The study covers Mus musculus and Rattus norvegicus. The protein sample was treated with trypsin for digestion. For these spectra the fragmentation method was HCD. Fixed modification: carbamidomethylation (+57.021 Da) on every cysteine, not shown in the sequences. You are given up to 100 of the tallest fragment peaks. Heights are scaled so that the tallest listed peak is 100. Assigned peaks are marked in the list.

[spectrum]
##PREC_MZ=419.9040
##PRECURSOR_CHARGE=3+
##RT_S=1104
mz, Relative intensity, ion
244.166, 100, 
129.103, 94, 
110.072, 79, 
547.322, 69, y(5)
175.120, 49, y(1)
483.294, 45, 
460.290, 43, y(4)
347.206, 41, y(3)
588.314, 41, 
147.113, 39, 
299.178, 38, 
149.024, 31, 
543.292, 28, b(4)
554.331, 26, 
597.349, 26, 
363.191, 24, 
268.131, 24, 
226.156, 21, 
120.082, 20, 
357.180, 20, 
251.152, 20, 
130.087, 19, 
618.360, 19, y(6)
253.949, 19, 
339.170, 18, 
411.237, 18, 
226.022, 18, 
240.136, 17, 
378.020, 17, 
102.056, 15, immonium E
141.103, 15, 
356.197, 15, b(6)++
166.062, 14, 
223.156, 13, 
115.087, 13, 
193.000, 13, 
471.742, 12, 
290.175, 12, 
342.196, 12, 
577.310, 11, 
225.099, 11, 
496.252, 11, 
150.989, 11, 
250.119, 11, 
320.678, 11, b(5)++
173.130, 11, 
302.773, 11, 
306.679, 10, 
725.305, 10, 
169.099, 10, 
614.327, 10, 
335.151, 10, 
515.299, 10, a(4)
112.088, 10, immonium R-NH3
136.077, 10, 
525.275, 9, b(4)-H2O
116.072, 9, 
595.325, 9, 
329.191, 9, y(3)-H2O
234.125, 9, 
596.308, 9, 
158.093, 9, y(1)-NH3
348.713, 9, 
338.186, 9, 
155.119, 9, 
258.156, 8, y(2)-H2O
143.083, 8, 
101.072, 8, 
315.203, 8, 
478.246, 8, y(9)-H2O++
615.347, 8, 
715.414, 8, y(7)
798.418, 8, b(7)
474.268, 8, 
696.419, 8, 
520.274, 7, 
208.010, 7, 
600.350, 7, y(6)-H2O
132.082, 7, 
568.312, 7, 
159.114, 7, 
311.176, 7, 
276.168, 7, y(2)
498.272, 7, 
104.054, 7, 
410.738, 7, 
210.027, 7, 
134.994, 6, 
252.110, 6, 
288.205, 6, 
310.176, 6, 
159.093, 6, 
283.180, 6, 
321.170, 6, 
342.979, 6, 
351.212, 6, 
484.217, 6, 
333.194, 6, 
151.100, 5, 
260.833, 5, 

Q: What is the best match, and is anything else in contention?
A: RKEEPASLATR
Probability correct: 0.99
Alternatives: none in contention